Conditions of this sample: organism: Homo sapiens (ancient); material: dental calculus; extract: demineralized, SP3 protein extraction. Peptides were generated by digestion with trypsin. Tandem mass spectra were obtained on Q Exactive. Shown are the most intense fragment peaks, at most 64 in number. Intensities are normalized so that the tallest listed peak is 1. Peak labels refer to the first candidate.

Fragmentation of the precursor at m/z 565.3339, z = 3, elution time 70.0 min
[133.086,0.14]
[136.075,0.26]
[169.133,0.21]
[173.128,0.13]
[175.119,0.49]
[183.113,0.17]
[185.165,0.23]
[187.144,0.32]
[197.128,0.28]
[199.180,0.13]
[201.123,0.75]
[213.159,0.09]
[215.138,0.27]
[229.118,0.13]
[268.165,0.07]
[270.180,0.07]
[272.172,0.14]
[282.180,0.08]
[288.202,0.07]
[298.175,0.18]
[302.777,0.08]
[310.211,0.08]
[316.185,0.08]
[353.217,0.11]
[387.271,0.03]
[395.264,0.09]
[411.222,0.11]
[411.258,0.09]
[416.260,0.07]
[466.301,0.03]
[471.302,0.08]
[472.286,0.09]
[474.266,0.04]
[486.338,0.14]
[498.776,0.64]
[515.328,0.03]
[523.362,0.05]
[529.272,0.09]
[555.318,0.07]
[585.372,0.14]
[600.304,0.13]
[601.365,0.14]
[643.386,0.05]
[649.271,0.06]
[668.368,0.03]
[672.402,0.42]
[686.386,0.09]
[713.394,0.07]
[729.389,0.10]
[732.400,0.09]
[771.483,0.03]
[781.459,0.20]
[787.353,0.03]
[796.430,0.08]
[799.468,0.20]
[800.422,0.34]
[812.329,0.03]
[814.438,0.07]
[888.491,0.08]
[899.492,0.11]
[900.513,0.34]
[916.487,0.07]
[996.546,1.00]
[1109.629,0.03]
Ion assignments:
- y9, 996.546
- y9^2, 498.776
- y1, 175.119
- y7, 800.422
- internal TLT-H2O, 298.175
- y2, 272.172
- y8, 899.492
- b4-H2O, 353.217
- y6, 729.389
- internal TIPV, 411.258
- internal IPV, 310.211
- internal TLT, 316.185
- y4, 471.302
- b3, 270.180
- internal PVA, 268.165
- y10^2, 555.318
- b5-H2O, 466.301
- y10, 1109.629
Best hit: GVLTLTIPVAEEAKPR [high]
Monoisotopic mass: 1692.9774 Da; Matched intensity: 37%; Backbone bonds with an ion: 9 of 15; Observed mass: 1692.980 Da; Cleavage: one end was not made by the enzyme; Residues whose order the peaks leave open: G1-L3, T4-T6, A13-K14